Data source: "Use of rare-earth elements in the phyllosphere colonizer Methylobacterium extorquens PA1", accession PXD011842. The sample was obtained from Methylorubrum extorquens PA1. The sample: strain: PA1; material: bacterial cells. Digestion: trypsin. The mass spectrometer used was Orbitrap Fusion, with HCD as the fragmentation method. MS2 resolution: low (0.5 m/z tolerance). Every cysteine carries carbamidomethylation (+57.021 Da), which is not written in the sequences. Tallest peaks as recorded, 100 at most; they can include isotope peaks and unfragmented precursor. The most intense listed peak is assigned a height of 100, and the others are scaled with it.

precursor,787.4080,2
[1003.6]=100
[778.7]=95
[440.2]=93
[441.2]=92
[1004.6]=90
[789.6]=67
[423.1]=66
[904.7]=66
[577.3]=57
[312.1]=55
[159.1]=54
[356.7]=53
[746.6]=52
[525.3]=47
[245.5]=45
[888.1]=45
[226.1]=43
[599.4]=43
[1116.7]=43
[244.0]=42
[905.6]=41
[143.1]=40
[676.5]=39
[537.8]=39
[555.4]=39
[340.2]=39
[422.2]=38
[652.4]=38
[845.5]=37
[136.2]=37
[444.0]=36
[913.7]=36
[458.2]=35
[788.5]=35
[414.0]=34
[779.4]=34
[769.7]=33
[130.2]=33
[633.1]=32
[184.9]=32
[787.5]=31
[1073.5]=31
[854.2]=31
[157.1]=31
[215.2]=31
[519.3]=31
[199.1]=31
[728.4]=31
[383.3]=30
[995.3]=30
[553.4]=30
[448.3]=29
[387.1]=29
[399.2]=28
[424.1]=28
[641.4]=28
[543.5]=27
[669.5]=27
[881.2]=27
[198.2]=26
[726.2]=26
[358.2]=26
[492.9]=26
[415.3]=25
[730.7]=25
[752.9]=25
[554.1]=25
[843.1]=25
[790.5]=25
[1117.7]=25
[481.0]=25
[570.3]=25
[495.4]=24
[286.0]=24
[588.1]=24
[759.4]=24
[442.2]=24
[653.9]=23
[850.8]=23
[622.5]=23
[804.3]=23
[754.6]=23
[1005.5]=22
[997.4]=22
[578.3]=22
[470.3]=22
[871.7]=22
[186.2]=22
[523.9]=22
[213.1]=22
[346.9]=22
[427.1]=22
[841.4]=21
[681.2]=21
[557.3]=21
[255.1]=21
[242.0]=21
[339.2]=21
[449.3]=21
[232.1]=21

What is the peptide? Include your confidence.
QDLTIVDLVESEGR
Reliability: 99%

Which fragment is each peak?
232.1 is y2 | 448.3 is y4 | 577.3 is y5 | 676.5 is y6 | 789.6 is y7 | 904.7 is y8 | 1003.6 is y9 | 1116.7 is y10 | 244.0 is b2 | 458.2 is b4 | 157.1 is y1-H2O | 226.1 is b2-H2O | 339.2 is b3-H2O | 340.2 is b3-NH3 | 553.4 is b5-H2O | 652.4 is b6-H2O | 543.5 is a5 | 778.7 is precursor-H2O^2+ | 578.3 is y5 isotope | 790.5 is y7 isotope | 905.6 is y8 isotope | 1117.7 is y10 isotope

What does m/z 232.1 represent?
At m/z 232.1 the ion is y2, which denotes the last 2 residues (GR), charge 1+.

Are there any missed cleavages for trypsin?
Zero.